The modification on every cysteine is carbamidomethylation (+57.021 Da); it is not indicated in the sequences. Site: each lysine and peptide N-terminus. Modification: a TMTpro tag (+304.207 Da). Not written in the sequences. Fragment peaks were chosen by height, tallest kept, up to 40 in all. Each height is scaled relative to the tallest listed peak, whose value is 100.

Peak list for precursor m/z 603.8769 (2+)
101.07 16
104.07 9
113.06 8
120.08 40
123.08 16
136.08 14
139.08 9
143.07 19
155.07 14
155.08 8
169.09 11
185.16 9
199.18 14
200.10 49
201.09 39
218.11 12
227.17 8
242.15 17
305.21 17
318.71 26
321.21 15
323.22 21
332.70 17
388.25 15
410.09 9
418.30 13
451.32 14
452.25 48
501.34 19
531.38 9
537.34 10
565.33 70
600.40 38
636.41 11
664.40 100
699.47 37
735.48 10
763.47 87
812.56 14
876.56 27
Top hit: M(ox)LVVLLQA
Probability: 99%
Mods: oxidation on M1; Elemental formula: C49[13C]7H100N10[15N]2O14S; Calculated mass: 1205.7378 Da; Error: +1.2 ppm; Bonds covered: 6 of 7; Species: Homo sapiens; Measured neutral mass: 1205.739 Da; Order taken from the database: Q7-A8
Interpreted peaks:
* 218.11 = y2+
* 452.25 = b1+
* 565.33 = b2+
* 664.40 = b3+
* 763.47 = b4+
* 876.56 = b5+
* 200.10 = y2-H2O+
* 201.09 = y2-NH3+
* 501.34 = b2-CH4SO+
* 600.40 = b3-CH4SO+
* 699.47 = b4-CH4SO+
* 812.56 = b5-CH4SO+
* 537.34 = a2+
* 636.41 = a3+
* 735.48 = a4+
* 199.18 = internal LL-CO
* 227.17 = internal LL
* 242.15 = internal LQ
* 101.07 = imm Q
* 305.21 = cleaved tag

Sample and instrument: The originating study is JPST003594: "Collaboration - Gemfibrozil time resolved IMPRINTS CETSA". Organism(s): Homo sapiens. The peptides come from proteins digested with trypsin. Precursors were fragmented using HCD; instrument: Q Exactive.